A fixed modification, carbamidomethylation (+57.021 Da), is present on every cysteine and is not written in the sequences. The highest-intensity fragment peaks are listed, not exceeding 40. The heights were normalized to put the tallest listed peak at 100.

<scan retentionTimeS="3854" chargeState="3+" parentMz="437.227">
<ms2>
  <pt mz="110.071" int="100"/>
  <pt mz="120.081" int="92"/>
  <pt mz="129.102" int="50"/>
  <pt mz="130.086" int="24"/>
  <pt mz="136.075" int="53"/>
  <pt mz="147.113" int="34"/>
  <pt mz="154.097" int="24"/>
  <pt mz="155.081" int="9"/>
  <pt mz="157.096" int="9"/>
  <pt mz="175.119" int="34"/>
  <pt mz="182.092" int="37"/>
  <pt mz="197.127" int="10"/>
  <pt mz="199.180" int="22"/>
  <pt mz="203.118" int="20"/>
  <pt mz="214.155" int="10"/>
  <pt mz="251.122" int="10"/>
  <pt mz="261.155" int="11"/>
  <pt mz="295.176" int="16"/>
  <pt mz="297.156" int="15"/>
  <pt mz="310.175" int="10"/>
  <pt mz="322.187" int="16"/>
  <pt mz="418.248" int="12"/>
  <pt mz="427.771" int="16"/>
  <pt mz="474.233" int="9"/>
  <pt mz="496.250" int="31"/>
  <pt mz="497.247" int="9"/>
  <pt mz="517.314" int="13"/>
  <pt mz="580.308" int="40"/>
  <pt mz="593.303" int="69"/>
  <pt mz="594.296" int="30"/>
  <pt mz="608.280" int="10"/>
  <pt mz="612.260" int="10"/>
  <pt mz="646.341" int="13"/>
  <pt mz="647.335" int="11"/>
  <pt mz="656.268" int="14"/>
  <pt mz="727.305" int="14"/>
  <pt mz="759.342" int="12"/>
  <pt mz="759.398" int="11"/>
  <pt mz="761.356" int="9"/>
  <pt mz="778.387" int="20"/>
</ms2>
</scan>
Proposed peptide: QAILGD[-18.0106]HPSSFR
Probability correct: 0.30
Lower-ranked matches: something else, probability 0.70
Ion assignments: 110.071 = H immonium, 120.081 = F immonium, 175.119 = y1, 182.092 = b2-H2O, 295.176 = b3-H2O, 297.156 = y5++, 322.187 = y2, 496.250 = y4, 580.308 = b6, 593.303 = y5

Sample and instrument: Species sampled: Mus musculus. enzyme=trypsin. The measurements used Orbitrap Exploris 480 as the mass spectrometer and HCD for fragmentation.